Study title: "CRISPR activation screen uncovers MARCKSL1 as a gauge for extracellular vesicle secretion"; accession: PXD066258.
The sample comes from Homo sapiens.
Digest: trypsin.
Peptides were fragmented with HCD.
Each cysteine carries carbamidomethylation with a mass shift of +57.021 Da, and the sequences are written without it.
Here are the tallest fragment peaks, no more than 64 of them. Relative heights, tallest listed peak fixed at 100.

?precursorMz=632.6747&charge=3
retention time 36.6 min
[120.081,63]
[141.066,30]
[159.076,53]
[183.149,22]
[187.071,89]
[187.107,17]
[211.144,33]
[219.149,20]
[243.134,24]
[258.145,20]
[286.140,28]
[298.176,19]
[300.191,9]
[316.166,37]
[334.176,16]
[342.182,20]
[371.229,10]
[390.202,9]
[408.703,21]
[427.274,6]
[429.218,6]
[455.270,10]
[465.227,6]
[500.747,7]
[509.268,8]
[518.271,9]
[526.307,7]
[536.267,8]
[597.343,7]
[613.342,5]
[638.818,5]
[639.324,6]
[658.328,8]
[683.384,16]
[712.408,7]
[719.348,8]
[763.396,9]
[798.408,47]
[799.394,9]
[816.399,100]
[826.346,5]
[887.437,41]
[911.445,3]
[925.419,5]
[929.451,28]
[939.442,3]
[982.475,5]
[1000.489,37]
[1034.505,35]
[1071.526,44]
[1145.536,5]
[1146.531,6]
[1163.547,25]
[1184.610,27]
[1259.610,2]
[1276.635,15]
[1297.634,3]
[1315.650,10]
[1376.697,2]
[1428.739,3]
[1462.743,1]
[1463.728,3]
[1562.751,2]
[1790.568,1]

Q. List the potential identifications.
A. LGISPLMLAAMN(deam)GHTAAVK
P(correct): 98%

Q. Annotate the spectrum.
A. 258.145 [int GIS] | 298.176 [int ISP] | 300.191 [y3-NH3] | 342.182 [int PLM] | 371.229 [b4] | 429.218 [int SPLM] | 455.270 [int PLML] | 465.227 [y9++] | 500.747 [y10++] | 526.307 [int PLMLA] | 536.267 [y11++] | 597.343 [int PLMLAA] | 658.328 [y13++] | 683.384 [y7] | 712.408 [b7] | 763.396 [y15++] | 798.408 [y8] | 911.445 [y9-H2O] | 929.451 [y9] | 982.475 [y10-H2O] | 1000.489 [y10] | 1071.526 [y11] | 1184.610 [y12] | 1297.634 [y13-H2O] | 1315.650 [y13] | 1428.739 [y14]

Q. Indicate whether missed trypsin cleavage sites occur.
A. No.

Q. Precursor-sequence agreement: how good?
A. Theoretical m/z 632.6742; mass error +0.7 ppm.

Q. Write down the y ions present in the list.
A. y7, y8, y9, y10, y11, y12, y13, y14 and y15.

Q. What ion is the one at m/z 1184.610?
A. The peak at m/z 1184.610 comes from y12, that is, the last 12 residues (LAAMNGHTAAVK), charge 1+.